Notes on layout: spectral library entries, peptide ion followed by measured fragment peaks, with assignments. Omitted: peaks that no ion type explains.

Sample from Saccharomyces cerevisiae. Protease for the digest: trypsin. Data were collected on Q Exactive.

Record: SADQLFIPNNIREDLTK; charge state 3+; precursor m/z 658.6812
147.112	20	y1
159.075	20	b2
233.164	45	int(LF-CO)
242.150	4	int(QL)
244.092	37	int(DQ)
248.159	8	y2
261.158	27	int(LF)
274.102	7	b3
357.176	16	int(DQL)
361.243	7	y3
402.159	5	b4
515.242	7	b5
600.322	100	y10^2
656.862	18	y11^2
730.399	17	y12^2
786.936	5	y13^2
1199.631	87	y10
Chance of being right: 99%

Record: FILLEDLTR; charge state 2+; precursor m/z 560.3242
84.045	3	E-H2O immonium
86.097	89	L/I immonium
102.055	3	E immonium
120.081	78	F immonium
175.118	12	y1
199.180	12	int(IL-CO)
227.175	3	int(IL)
233.164	88	a2
261.159	44	b2
374.244	7	b3
389.252	15	y3
504.275	13	y4
633.317	31	y5
746.403	47	y6
859.485	100	y7
972.565	3	y8
Chance of being right: 99%

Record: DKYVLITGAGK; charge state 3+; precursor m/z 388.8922
84.081	25	K-NH3 immonium
86.097	100	L/I immonium
129.102	22	y1-H2O
130.086	8	y1-NH3
136.076	7	Y immonium
147.112	15	y1
159.076	5	int(TG)
186.123	8	y2-H2O
187.107	1	y2-NH3
204.134	24	y2
217.124	3	y5^2
226.118	1	b2-H2O
230.113	1	int(TGA)
235.144	5	int(YV-CO)
244.129	4	b2
263.139	4	int(YV)
275.171	10	y3
287.135	1	int(TGAG)
332.192	24	y4
376.223	2	int(YVL)
407.192	5	b3
415.228	3	y5-H2O
433.240	46	y5
504.317	4	int(KYVL)
506.260	18	b4
528.310	1	y6-H2O
546.323	10	y6
591.352	6	a5
601.331	1	b5-H2O
619.342	17	b5
641.392	1	y7-H2O
Chance of being right: 99%

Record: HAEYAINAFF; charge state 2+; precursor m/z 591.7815
84.045	3	E-H2O immonium
86.097	62	L/I immonium
87.056	12	N immonium
110.071	6	H immonium
120.081	100	F immonium
136.075	5	Y immonium
166.086	14	y1
209.101	3	b2
228.133	5	int(IN)
313.153	11	y2
501.210	4	b4
572.244	31	b5
685.334	17	b6
799.374	23	b7
870.403	18	b8
Chance of being right: 99%